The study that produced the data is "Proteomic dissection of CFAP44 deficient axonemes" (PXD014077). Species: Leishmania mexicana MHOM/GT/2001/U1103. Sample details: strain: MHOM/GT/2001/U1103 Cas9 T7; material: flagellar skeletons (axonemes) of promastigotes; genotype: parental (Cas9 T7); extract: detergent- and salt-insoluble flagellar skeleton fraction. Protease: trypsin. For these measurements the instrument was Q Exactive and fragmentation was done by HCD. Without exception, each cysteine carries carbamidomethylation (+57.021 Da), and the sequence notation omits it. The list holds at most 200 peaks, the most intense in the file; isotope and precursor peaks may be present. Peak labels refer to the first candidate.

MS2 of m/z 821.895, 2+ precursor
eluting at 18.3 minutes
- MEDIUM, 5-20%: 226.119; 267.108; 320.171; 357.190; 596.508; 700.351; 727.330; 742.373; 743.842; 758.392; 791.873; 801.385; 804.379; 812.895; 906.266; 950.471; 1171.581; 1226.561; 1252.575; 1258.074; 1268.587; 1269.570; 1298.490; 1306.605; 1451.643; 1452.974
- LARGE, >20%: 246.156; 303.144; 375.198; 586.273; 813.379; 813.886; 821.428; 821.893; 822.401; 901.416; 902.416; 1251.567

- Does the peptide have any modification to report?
  None.

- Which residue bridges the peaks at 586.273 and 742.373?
  The interval measures 156.100 and matches arginine (R), residue mass 156.101.

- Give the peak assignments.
  internal PAG 226.12
y2 246.16
internal HE 267.11
b2-NH3 303.14
b2 320.17
y3-H2O 357.19
y3 375.20
b4 586.27
b5 742.37
p-H2O^2 812.90
p-NH3^2 813.38
p-NH3^2+i 813.89
p^2 821.89
p^2+i 822.40
y8 901.42
y8+i 902.42
b10-NH3 1251.57
b10-NH3+i 1252.58
b10 1268.59
b12-NH3 1451.64

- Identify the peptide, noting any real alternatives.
  1) YRHERPAGWDEAR: 0.99

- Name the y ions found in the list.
  y2, y3 and y8.

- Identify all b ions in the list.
  b2, b4, b5 and b10.

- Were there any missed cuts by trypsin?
  1, namely after R2.